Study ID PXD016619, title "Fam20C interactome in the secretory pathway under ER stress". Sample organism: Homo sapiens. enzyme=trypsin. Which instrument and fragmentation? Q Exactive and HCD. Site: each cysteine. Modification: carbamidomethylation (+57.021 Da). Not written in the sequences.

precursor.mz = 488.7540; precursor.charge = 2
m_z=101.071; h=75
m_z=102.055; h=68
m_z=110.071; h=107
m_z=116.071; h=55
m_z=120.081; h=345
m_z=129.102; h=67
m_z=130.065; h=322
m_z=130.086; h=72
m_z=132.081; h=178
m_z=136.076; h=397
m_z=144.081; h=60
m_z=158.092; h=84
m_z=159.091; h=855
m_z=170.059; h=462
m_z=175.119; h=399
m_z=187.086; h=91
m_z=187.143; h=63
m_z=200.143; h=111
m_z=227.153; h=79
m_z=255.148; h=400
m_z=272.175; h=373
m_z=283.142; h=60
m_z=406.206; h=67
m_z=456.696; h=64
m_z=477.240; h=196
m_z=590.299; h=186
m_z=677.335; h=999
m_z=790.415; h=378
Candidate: WLSTQWR [99%]
Modified residues: none; Elemental formula: C46H65N13O11; Theoretical neutral mass: 975.4926 Da; Explained intensity: 51%; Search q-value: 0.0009; Organism: Homo sapiens; Measured neutral mass: 975.493 Da
Peak identities:
m_z=101.071; h=75; id=imm(Q)
m_z=102.055; h=68; id=n/a
m_z=110.071; h=107; id=n/a
m_z=116.071; h=55; id=n/a
m_z=120.081; h=345; id=n/a
m_z=129.102; h=67; id=n/a
m_z=130.065; h=322; id=n/a
m_z=130.086; h=72; id=n/a
m_z=132.081; h=178; id=n/a
m_z=136.076; h=397; id=n/a
m_z=144.081; h=60; id=n/a
m_z=158.092; h=84; id=y1-NH3+
m_z=159.091; h=855; id=imm(W)
m_z=170.059; h=462; id=n/a
m_z=175.119; h=399; id=y1+
m_z=187.086; h=91; id=n/a
m_z=187.143; h=63; id=n/a
m_z=200.143; h=111; id=n/a
m_z=227.153; h=79; id=n/a
m_z=255.148; h=400; id=n/a
m_z=272.175; h=373; id=a2+
m_z=283.142; h=60; id=n/a
m_z=406.206; h=67; id=n/a
m_z=456.696; h=64; id=n/a
m_z=477.240; h=196; id=n/a
m_z=590.299; h=186; id=y4+
m_z=677.335; h=999; id=y5+
m_z=790.415; h=378; id=y6+